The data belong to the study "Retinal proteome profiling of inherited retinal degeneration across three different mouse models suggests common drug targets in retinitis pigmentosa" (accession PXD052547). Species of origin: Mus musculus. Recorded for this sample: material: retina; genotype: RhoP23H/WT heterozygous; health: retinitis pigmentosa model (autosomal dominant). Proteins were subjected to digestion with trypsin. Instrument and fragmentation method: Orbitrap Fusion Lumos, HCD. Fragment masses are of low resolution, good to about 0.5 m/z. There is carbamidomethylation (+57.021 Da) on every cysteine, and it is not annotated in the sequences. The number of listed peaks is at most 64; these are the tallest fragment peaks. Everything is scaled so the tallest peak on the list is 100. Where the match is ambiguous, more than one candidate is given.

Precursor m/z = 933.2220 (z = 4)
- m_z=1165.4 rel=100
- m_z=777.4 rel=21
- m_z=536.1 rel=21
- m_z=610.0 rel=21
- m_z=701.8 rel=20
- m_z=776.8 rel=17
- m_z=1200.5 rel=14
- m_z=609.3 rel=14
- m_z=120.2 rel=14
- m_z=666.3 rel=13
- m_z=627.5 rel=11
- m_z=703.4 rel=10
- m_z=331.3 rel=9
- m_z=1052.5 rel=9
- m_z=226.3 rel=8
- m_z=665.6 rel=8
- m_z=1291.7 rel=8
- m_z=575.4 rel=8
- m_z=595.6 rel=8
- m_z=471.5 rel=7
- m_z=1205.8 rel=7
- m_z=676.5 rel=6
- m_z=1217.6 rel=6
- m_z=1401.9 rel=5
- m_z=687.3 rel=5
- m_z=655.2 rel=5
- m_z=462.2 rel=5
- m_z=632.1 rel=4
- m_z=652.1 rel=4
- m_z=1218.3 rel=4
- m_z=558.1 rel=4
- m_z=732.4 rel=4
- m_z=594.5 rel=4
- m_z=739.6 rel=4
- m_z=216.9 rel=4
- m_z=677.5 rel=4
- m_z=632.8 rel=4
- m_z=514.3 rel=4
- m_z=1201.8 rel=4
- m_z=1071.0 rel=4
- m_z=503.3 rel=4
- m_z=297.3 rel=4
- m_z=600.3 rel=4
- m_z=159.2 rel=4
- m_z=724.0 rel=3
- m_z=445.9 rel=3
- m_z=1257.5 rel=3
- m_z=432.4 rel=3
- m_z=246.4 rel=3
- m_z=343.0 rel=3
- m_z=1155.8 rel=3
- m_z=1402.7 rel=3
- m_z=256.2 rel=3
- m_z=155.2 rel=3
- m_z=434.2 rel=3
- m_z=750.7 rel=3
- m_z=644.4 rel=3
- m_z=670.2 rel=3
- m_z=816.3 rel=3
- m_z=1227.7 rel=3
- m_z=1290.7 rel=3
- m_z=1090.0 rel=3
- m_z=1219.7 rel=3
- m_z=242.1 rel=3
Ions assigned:
y2	246.4
y5	575.4
y6	676.5
y22²⁺	1165.4
y22³⁺	777.4
b2	256.2
b4	514.3
b5	627.5
b8²⁺	536.1
b9	1217.6
b10²⁺	666.3
b11	1401.9
b9²⁺ or b5-H2O	609.3
y19²⁺ or b8-H2O	1052.5
y23²⁺ or b9-NH3	1200.5
imm(F)	120.2
imm(W)	159.2
b11 iso1	1402.7
Interpretation: RVEEIWQEFLAPGAPSAIN(deam)LDSHSYEITSQNVK
Estimated confidence: about even, 45%
Runners-up: RVEEIWQEFLAPGAPSAINLDSHSYEITSQNVK selected as M+1 [less likely, 20%]
Precursor neutral mass: 3728.859 Da